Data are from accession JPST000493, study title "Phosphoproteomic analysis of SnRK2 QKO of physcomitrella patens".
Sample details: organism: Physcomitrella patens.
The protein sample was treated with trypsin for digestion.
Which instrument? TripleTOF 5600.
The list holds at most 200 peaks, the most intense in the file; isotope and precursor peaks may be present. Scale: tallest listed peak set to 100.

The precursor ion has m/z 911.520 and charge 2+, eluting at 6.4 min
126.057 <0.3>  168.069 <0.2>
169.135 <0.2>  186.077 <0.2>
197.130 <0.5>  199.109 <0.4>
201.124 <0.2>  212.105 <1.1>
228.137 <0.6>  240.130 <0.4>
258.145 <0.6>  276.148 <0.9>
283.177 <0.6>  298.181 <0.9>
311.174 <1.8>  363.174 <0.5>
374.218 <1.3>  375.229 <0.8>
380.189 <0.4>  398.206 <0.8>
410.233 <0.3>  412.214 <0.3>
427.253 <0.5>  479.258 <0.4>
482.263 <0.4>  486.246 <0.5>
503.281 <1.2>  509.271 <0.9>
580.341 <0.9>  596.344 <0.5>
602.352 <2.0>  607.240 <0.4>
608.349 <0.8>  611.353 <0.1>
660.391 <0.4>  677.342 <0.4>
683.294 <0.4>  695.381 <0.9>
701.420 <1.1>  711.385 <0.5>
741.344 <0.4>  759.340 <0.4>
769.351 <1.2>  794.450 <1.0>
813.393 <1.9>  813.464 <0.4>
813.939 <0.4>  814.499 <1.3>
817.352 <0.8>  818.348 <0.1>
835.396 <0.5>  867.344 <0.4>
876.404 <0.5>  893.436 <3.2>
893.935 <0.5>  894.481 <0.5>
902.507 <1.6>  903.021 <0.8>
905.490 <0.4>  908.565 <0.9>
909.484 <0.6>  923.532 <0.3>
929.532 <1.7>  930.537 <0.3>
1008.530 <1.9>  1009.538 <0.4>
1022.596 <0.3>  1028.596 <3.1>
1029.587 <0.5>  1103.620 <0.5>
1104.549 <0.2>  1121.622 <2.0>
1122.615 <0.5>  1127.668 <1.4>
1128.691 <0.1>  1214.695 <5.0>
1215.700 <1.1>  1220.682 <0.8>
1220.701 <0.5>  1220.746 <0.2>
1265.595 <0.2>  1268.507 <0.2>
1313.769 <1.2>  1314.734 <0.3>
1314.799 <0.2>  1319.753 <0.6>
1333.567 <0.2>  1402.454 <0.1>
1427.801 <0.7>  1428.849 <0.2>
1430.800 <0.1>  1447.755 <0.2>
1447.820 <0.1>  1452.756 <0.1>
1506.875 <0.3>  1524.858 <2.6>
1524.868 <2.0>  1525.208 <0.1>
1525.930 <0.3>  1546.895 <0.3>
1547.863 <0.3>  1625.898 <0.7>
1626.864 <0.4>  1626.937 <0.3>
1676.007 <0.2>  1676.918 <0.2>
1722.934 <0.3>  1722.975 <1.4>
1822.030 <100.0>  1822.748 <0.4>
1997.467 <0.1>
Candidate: VPTPNVSVVDLVVQVEK
ID confidence: 0.80
Not ruled out: VPTPNVSVVDLVVNIEK (0.20)
Different peptides fit this precursor.
Precursor neutral mass: 1821.025 Da
Assigned peaks (best match):
  169.135 a2
  197.130 b2
  258.145 y2-H2O
  298.181 b3
  375.229 y3
  503.281 y4
  509.271 b5
  602.352 y5
  608.349 b6
  695.381 b7
  701.420 y6
  794.450 b8
  813.464 y15 2+
  814.499 y7
  902.507 p-H2O 2+
  903.021 p-NH3 2+
  929.532 y8
  930.537 y8 13C
  1008.530 b10
  1009.538 b10 13C
  1028.596 y9
  1103.620 b11-H2O
  1121.622 b11
  1127.668 y10
  1214.695 y11
  1215.700 y11 13C
  1220.682 b12
  1313.769 y12
  1319.753 b13
  1427.801 y13
  1430.800 b14-NH3
  1447.820 b14
  1506.875 y14-H2O
  1524.868 y14
  1546.895 b15
  1625.898 y15
  1722.975 y16
  1822.030 p